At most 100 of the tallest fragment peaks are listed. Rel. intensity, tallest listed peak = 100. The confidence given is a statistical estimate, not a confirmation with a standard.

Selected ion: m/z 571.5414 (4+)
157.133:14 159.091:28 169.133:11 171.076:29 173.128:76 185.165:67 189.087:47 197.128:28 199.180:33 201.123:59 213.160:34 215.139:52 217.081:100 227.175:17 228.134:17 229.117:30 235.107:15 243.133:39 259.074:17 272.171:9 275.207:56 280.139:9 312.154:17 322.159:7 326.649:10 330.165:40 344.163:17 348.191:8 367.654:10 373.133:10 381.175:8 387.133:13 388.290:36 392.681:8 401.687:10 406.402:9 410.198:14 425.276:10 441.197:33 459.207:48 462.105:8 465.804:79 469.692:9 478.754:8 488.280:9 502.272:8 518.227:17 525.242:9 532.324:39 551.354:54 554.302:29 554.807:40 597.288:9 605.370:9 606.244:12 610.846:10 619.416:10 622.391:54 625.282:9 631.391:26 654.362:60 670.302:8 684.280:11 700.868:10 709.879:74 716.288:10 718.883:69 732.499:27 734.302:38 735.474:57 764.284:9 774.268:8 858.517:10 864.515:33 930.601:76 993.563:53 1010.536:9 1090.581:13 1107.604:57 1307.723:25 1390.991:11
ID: TDLEM(ox)QIESLNEELAYLKK
Estimated confidence: confident
Formula: C99H163N23O36S; Theoretical neutral mass: 2282.1352 Da; Precursor error: +0.6 ppm; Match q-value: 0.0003
Fragment annotation:
173.128 → int SL-CO
189.087 → a2
201.123 → int SL
215.139 → int LE-CO
217.081 → b2
228.134 → int LN
229.117 → int DL
235.107 → int AY
243.133 → int LE
275.207 → y2
312.154 → b3-H2O
330.165 → b3
348.191 → int LAY
373.133 → int NEE
388.290 → y3
441.197 → b4-H2O
459.207 → b4
488.280 → y8-H2O++
518.227 → int LEM(ox)Q
551.354 → y4
554.302 → y9++
605.370 → y5-NH3
606.244 → b5
610.846 → y10++
622.391 → y5
654.362 → y11++
670.302 → b6-CH4SO
709.879 → y12-H2O++
716.288 → b6-H2O
718.883 → y12++
734.302 → b6
735.474 → y6
864.515 → y7
993.563 → y8
1090.581 → y9-NH3
1107.604 → y9
1307.723 → y11

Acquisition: The sample analysed here came from Bos taurus. Recorded for this sample: material: rumen fluid; extract: SDS lysate, in-gel tryptic digest. Proteolysis: trypsin. Data acquired on Q Exactive HF.